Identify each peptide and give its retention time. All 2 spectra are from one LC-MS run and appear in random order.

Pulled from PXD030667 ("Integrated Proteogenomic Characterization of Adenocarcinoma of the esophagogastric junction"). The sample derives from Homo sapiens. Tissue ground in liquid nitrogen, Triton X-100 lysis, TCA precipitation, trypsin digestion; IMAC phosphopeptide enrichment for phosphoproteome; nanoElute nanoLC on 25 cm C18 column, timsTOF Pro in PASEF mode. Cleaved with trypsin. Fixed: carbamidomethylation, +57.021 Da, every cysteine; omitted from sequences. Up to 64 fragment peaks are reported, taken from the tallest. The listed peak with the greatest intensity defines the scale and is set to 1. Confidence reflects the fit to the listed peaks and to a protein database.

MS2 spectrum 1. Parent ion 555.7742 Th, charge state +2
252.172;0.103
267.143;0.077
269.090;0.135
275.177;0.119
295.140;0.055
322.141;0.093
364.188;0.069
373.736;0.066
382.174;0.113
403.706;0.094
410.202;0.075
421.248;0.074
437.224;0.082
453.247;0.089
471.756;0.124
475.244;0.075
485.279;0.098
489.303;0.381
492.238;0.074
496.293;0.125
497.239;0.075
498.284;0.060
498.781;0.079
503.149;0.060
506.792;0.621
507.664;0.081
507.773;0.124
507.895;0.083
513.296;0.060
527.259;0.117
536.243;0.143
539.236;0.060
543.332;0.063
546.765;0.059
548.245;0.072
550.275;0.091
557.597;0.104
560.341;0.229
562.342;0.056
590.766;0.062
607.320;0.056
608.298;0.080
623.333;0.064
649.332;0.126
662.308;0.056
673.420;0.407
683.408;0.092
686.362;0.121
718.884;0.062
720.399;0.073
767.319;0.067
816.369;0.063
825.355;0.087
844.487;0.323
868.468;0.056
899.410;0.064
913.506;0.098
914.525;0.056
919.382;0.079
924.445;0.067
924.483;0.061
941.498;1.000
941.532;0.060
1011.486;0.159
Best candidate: VS[Phospho]GNLATIQK
Posterior probability: 0.99
Alternatives: -
Labelled peaks:
252.172;0.103 "?"
267.143;0.077 "?"
269.090;0.135 "?"
275.177;0.119 "?"
295.140;0.055 "?"
322.141;0.093 "?"
364.188;0.069 "?"
373.736;0.066 "?"
382.174;0.113 "?"
403.706;0.094 "?"
410.202;0.075 "?"
421.248;0.074 "?"
437.224;0.082 "?"
453.247;0.089 "b5-98"
471.756;0.124 "?"
475.244;0.075 "?"
485.279;0.098 "?"
489.303;0.381 "y4"
492.238;0.074 "?"
496.293;0.125 "?"
497.239;0.075 "y9-18^2+"
498.284;0.060 "?"
498.781;0.079 "?"
503.149;0.060 "?"
506.792;0.621 "precursor-98^2+"
507.664;0.081 "?"
507.773;0.124 "?"
507.895;0.083 "?"
513.296;0.060 "?"
527.259;0.117 "?"
536.243;0.143 "?"
539.236;0.060 "?"
543.332;0.063 "?"
546.765;0.059 "?"
548.245;0.072 "?"
550.275;0.091 "?"
557.597;0.104 "?"
560.341;0.229 "y5"
562.342;0.056 "?"
590.766;0.062 "?"
607.320;0.056 "?"
608.298;0.080 "?"
623.333;0.064 "?"
649.332;0.126 "?"
662.308;0.056 "?"
673.420;0.407 "y6"
683.408;0.092 "?"
686.362;0.121 "?"
718.884;0.062 "?"
720.399;0.073 "?"
767.319;0.067 "?"
816.369;0.063 "?"
825.355;0.087 "?"
844.487;0.323 "y8"
868.468;0.056 "?"
899.410;0.064 "?"
913.506;0.098 "y9-98"
914.525;0.056 "?"
919.382;0.079 "?"
924.445;0.067 "?"
924.483;0.061 "?"
941.498;1.000 "?"
941.532;0.060 "?"
1011.486;0.159 "y9"
Retention time: 28.6 min

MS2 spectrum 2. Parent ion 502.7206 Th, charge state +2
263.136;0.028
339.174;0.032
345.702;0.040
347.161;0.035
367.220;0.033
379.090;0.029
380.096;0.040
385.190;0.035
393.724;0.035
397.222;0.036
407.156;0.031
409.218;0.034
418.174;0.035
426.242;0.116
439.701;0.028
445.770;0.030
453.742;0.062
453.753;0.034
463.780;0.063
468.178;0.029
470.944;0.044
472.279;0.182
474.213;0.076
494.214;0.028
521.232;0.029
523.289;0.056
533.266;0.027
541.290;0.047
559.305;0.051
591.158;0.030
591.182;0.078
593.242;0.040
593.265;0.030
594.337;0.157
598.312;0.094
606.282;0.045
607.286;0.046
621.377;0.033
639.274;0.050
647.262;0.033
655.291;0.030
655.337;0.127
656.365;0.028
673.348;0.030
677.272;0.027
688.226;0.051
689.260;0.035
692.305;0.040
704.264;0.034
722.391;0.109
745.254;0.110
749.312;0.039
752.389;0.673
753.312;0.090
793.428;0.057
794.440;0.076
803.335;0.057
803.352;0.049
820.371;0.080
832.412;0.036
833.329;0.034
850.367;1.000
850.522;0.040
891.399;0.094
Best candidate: GPPNS[Phospho]PDLK
Posterior probability: 0.99
Alternatives: -
Labelled peaks:
263.136;0.028 "?"
339.174;0.032 "?"
345.702;0.040 "?"
347.161;0.035 "?"
367.220;0.033 "?"
379.090;0.029 "?"
380.096;0.040 "?"
385.190;0.035 "?"
393.724;0.035 "?"
397.222;0.036 "?"
407.156;0.031 "?"
409.218;0.034 "?"
418.174;0.035 "?"
426.242;0.116 "?"
439.701;0.028 "?"
445.770;0.030 "?"
453.742;0.062 "precursor-98^2+"
453.753;0.034 "?"
463.780;0.063 "?"
468.178;0.029 "?"
470.944;0.044 "?"
472.279;0.182 "y4"
474.213;0.076 "y8^2+"
494.214;0.028 "precursor-17^2+"
521.232;0.029 "?"
523.289;0.056 "?"
533.266;0.027 "?"
541.290;0.047 "y5-98"
559.305;0.051 "?"
591.158;0.030 "?"
591.182;0.078 "internal PNS[Phospho]PD"
593.242;0.040 "?"
593.265;0.030 "?"
594.337;0.157 "?"
598.312;0.094 "?"
606.282;0.045 "?"
607.286;0.046 "?"
621.377;0.033 "?"
639.274;0.050 "y5"
647.262;0.033 "?"
655.291;0.030 "?"
655.337;0.127 "y6-98"
656.365;0.028 "?"
673.348;0.030 "?"
677.272;0.027 "?"
688.226;0.051 "?"
689.260;0.035 "?"
692.305;0.040 "?"
704.264;0.034 "internal PNS[Phospho]PDL"
722.391;0.109 "?"
745.254;0.110 "b7"
749.312;0.039 "?"
752.389;0.673 "y7-98"
753.312;0.090 "y6"
793.428;0.057 "?"
794.440;0.076 "?"
803.335;0.057 "?"
803.352;0.049 "?"
820.371;0.080 "?"
832.412;0.036 "?"
833.329;0.034 "?"
850.367;1.000 "y7"
850.522;0.040 "?"
891.399;0.094 "?"
Retention time: 20.8 min